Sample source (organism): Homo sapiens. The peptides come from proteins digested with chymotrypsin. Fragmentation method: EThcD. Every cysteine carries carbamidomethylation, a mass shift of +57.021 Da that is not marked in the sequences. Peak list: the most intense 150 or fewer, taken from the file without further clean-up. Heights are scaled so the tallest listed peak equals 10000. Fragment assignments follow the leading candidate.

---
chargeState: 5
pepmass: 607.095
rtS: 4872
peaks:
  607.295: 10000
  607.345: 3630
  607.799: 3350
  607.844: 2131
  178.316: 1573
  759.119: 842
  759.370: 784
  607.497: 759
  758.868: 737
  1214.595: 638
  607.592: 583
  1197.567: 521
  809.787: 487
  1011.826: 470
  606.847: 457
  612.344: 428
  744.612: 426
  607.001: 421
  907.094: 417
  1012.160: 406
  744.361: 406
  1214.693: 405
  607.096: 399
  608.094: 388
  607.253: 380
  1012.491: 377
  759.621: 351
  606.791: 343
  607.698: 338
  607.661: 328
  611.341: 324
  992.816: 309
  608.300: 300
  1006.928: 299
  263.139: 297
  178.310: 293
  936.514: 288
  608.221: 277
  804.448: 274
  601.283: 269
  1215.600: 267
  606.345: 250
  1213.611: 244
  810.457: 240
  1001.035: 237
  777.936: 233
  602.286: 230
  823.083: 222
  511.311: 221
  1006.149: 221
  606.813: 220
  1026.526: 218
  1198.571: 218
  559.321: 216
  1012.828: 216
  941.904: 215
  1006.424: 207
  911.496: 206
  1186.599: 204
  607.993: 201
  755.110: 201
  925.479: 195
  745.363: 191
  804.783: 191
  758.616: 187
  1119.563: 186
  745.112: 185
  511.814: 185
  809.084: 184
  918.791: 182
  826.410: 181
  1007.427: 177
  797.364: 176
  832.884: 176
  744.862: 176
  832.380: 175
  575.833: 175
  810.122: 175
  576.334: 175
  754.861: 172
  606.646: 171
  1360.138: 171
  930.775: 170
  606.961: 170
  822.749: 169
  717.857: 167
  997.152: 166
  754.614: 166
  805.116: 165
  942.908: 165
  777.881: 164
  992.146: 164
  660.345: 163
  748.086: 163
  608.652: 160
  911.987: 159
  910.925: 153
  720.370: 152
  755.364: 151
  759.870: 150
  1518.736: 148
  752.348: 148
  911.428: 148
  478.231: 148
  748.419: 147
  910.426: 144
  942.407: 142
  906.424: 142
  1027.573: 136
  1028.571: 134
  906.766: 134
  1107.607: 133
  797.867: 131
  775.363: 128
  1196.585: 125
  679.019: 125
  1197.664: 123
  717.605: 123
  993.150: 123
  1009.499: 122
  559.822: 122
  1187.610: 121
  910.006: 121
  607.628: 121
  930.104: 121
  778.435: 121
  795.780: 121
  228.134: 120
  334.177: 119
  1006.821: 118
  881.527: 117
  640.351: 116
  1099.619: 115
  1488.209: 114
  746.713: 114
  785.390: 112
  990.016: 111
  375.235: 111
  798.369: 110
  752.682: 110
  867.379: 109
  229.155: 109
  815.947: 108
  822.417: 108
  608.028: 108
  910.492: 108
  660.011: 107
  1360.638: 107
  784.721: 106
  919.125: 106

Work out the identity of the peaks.
867.38 z7; 797.36 z14²⁺; 941.90 z16²⁺; 906.42 z23³⁺; 930.10 z24³⁺; 228.13 b2; 511.31 c9²⁺; 575.83 c10²⁺; 640.35 c11²⁺; 720.37 c12²⁺; 777.88 c13²⁺; 660.01 c17³⁺; 679.02 c18³⁺; 784.72 c21³⁺; 822.42 c22³⁺; 607.10 prec⁵⁺; 758.62 prec⁴⁺; 511.81 c9²⁺+i; 576.33 c10²⁺+i; 660.35 c17³⁺+i; 797.87 z14²⁺+i; 798.37 z14²⁺+2i; 822.75 c22³⁺+i; 823.08 c22³⁺+2i; 906.77 z23³⁺+i; 907.09 z23³⁺+2i; 942.41 z16²⁺+i; 942.91 z16²⁺+2i

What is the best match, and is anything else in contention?
VQALVEHVKEECDRLGPGMADICKNY [confident, 99%]

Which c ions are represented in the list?
c9, c10, c11, c12, c13, c17, c18, c21 and c22.

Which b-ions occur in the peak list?
b2.

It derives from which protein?
Prosaposin (PSAP, P07602), residues 219 to 244.

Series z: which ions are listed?
z7, z14, z16, z23 and z24.